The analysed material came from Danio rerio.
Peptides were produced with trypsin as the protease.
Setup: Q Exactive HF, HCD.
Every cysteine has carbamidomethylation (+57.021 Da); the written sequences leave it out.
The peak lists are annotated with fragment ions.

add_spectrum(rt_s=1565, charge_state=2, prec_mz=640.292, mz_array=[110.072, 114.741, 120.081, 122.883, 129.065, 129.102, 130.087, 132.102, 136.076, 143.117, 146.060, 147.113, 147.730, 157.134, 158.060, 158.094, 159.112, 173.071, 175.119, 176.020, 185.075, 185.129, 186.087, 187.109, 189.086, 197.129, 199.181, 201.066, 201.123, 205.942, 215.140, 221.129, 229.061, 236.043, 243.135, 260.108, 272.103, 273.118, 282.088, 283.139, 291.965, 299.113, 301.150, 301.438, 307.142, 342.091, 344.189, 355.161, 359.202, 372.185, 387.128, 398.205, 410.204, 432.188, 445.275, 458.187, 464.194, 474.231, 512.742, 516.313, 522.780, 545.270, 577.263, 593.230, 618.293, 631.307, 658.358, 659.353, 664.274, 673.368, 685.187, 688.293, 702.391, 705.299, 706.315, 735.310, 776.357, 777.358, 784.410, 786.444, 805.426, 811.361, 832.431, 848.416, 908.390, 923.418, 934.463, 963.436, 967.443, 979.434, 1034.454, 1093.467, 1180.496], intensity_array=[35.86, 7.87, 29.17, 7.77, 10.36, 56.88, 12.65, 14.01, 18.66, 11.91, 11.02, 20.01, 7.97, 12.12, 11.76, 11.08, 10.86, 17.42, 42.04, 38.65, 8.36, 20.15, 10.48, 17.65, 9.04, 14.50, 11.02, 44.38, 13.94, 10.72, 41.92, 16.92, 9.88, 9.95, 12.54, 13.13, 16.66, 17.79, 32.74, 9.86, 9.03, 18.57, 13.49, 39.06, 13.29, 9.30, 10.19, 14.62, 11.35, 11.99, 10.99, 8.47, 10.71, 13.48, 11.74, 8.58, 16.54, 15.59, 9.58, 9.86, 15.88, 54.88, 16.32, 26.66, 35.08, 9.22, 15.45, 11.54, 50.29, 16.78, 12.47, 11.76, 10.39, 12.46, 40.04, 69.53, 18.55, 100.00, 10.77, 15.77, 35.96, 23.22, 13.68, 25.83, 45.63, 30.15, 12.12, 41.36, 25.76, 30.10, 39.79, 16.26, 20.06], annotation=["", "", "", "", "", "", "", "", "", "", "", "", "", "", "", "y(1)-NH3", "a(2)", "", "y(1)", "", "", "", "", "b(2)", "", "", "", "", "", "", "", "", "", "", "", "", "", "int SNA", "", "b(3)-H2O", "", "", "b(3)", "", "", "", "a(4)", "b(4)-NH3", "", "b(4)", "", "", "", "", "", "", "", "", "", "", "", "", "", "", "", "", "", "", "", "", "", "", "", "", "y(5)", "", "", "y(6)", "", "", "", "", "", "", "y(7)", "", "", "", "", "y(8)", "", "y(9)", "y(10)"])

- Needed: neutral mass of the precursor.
  1278.569 Da, obtained as 2 × (m/z − 1.00728).

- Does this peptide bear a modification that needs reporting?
  No reportable modification.

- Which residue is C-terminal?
  Arginine, R.

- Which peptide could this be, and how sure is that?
  #1 VSNAMAEEICR	99%

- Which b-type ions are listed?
  b2, b3 and b4.

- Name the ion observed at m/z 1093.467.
  m/z 1093.467, ion y(9), the last 9 residues (NAMAEEICR), charge 1+.

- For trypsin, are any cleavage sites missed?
  No site was missed.